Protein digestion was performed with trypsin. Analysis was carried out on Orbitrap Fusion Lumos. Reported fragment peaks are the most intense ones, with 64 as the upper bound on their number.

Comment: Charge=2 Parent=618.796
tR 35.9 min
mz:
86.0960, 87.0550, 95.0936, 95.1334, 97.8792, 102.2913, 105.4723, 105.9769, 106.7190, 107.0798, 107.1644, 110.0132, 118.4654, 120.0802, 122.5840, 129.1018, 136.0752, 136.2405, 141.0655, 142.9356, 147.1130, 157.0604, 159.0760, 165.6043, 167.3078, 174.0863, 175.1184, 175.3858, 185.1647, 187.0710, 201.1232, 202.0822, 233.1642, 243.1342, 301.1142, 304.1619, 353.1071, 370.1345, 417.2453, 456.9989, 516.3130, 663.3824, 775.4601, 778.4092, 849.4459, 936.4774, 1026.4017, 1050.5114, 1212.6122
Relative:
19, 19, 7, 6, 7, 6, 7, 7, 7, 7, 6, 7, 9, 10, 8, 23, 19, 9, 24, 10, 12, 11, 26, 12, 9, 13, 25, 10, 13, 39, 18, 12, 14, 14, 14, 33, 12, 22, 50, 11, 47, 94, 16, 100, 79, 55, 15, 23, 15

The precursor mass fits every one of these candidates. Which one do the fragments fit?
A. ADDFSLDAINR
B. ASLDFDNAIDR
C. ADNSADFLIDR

Option: C; peptide: ADNSADFLIDR.

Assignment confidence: near certain
Annotated peaks: 778.4092 y6; 663.3824 y5; 849.4459 y7; 936.4774 y8; 516.3130 y4; 187.0710 b2; 159.0760 a2; 175.1184 y1; 1050.5114 y9; 370.1345 b4-H2O; 87.0550 imm. N; 86.0960 imm. L/I; 301.1142 b3; 174.0863 internal NS-CO; 202.0822 internal NS; 120.0802 imm. F